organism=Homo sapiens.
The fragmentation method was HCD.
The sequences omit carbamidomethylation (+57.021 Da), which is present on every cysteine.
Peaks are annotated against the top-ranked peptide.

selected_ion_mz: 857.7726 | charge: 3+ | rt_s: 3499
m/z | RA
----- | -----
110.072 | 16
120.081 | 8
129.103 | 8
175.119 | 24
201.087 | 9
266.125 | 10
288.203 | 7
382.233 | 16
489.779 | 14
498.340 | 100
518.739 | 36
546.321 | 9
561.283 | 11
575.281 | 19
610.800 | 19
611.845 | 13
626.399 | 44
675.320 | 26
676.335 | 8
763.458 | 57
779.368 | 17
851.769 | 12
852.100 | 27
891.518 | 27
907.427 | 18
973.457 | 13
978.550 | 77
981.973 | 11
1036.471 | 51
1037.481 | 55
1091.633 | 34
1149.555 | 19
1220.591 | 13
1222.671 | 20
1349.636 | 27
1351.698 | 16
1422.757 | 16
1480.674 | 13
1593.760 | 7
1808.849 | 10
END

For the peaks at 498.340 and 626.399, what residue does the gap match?
The residue mass of glutamine (Q) is 128.059, which matches the gap of 128.059.

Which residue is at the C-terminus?
Arginine (R)

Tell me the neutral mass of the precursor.
Applying (m/z − 1.00728) × 3 yields 2570.296 Da.

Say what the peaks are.
- 175.119: y1 +R
- 288.203: y2 +I
- 498.340: y4 +PI
- 626.399: y5 +Q
- 763.458: y6 +H
- 382.233: y6++
- 891.518: y7 +Q
- 978.550: y8 +S
- 489.779: y8++
- 1091.633: y9 +L
- 546.321: y9++
- 1222.671: y10 +M
- 611.845: y10++
- 1422.757: y12 +AE
- 779.368: b7
- 907.427: b8 +Q
- 1036.471: b9 +E
- 518.739: b9++
- 1149.555: b10 +I
- 575.281: b10++
- 1220.591: b11 +A
- 610.800: b11++
- 1349.636: b12 +E
- 675.320: b12++
- 1480.674: b13 +M
- 1593.760: b14 +L
- 1808.849: b16 +SQ
- 973.457: b17++ +H
- 1037.481: b18++ +Q
- 851.769: precursor-H2O+++
- 852.100: precursor-NH3+++
- 201.087: internal AE
- 266.125: internal QH
- 110.072: imm. H
- 120.081: imm. F

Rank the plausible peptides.
SSFRDSVQEIAEMLSQHQPIIR (firm, 99%)

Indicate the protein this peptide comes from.
Fanconi anemia group M protein (FANCM, Q8IYD8), residues 483 to 504.

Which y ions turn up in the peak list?
y1, y2, y4, y5, y6, y7, y8, y9, y10 and y12.